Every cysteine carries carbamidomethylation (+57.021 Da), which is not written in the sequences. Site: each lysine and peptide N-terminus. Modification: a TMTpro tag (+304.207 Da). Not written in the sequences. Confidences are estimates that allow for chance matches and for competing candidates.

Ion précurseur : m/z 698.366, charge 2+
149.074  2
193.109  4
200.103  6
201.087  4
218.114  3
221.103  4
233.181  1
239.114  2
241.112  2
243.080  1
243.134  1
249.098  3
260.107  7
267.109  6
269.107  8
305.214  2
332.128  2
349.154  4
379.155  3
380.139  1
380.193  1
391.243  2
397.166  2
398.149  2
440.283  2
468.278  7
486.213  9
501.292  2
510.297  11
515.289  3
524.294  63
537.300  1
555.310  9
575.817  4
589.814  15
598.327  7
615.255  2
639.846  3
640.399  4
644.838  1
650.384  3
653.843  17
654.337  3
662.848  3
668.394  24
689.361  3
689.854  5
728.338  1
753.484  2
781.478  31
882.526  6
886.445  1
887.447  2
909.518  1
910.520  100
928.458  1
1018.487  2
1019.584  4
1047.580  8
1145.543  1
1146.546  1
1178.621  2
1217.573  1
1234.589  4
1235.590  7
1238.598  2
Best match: YSLLEHMQA
Posterior probability: 99%
Mods: only the fixed ones
Neutral mass: 1394.717 Da
Cleavage: one end was not made by the enzyme
Residues the ladder does not order: none
Annotation:
y2-18 200.103
y2-17 201.087
y2 218.114
int. EH-28 239.114
int. HM-28 241.112
int. LE 243.134
int. EH-18 249.098
int. MQ 260.107
int. EH 267.109
int. HM 269.107
tag ion 305.214
y3-17 332.128
y3 349.154
int. EHM-18 380.139
int. LEH 380.193
int. HMQ 397.166
int. EHM 398.149
a1 440.283
b1 468.278
y4 486.213
b6-18^2 515.289
b6^2 524.294
b2-18 537.300
b2 555.310
b7^2 589.814
y5 615.255
a3 640.399
b8-18^2 644.838
b3-18 650.384
b8^2 653.843
b3 668.394
precursor-18^2 689.361
precursor-17^2 689.854
y6 728.338
a4 753.484
b4 781.478
a5 882.526
b5 910.520
y8 928.458
a6 1019.584
b6 1047.580
b7 1178.621

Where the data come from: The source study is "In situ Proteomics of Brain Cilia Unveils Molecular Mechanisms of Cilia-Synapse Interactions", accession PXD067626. The sample is from Mus musculus. Recorded for this sample: extract: streptavidin-enriched biotinylated proteins; fraction: fraction 6. Enzymatic digestion was performed using trypsin. Fragmentation method: HCD.